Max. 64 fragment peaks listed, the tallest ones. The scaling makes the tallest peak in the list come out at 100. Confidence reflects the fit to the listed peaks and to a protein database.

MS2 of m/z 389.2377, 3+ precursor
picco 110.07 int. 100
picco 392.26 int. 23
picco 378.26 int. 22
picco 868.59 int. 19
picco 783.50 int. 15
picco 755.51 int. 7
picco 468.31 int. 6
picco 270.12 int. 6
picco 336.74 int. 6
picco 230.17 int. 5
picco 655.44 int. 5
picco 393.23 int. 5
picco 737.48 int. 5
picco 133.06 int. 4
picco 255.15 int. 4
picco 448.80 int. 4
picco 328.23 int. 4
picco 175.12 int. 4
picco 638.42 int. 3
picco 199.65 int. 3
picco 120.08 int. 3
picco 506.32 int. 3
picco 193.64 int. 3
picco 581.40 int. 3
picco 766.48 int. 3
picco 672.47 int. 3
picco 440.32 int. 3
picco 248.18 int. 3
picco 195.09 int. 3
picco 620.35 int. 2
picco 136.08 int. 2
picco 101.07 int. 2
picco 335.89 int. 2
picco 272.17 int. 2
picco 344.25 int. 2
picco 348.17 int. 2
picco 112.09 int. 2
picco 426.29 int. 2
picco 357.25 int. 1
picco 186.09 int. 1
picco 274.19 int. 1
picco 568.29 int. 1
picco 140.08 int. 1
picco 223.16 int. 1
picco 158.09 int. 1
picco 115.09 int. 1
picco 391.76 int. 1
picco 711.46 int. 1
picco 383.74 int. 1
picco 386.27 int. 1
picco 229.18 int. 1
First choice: (+229.16)-RVLGQLHGG (98%)
Calculated monoisotopic mass: 1164.6930 Da | Share of listed intensity explained: 66% | Bond coverage: 6 of 8 | Observed mass: 1164.691 Da | Cleavage: one end was not made by the enzyme | Order not fixed by the main ion series: V2-L3
Fragment assignments:
y2 133.06
y3 270.12
y6 568.29
b1 386.27
b1 2+ 193.64
b4 655.44
b4 2+ 328.23
b5 783.50
b5 2+ 392.26
b6 2+ 448.80
b2-NH3 468.31
b3-NH3 581.40
b4-NH3 638.42
b5-NH3 766.48
b5-NH3 2+ 383.74
a5 755.51
int(GQ-CO) 158.09
int(GQ) 186.09
int(HG) 195.09
Imm-Q 101.07
Imm-H 110.07
Imm-R-NH3 112.09
whole tag 230.17

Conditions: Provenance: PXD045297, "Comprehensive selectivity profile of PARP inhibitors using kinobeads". The analysed material came from Homo sapiens. Conditions of this sample: material: lysate mix of HEK293, K-562, HepG2 cells and placenta; method: kinobeads pull-down, TMT labelled. The enzyme used for digestion was trypsin.